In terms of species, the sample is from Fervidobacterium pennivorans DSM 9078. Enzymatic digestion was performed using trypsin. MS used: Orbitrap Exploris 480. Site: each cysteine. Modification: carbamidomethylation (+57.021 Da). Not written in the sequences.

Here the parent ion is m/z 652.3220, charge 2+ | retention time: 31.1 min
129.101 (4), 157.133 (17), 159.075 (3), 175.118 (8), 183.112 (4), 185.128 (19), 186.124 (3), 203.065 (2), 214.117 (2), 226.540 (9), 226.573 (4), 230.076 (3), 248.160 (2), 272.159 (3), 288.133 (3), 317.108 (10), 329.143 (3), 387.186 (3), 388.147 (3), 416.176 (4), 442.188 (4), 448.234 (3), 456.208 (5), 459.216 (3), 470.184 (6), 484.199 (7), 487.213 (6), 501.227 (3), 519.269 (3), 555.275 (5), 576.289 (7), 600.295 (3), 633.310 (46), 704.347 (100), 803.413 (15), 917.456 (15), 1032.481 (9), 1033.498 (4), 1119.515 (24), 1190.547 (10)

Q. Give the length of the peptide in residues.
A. A total of 14 residues.

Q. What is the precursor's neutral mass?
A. 1302.629 Da; that is (m/z − 1.00728) times 2.

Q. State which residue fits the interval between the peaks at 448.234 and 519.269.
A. Gap: 71.035 | Match: alanine (A) | Residue mass: 71.037

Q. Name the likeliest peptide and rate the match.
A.
1. IASDNVAGGAMAAR | secure, 99%

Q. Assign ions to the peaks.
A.
- y8, 704.35
- y7, 633.31
- y12, 1119.52
- b2, 185.13
- a2, 157.13
- y9, 803.41
- y10, 917.46
- y13, 1190.55
- internal-SDN, 317.11
- y11, 1032.48
- y1, 175.12
- y6, 576.29
- b5-NH3, 484.20
- internal-SDNV, 416.18
- internal-DN, 230.08
- internal-ASDN, 388.15
- y4, 448.23
- b6, 600.30
- internal-AS, 159.08
- internal-NV-CO, 186.12
- b4, 387.19
- b3, 272.16
- internal-DNV, 329.14
- b5, 501.23
- y5, 519.27
- internal-SD, 203.07
- internal-NV, 214.12

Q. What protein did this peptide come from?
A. Monosaccharide ABC transporter substrate-binding protein, CUT2 family (Ferpe_0154, H9U9W4), residues 119 to 132.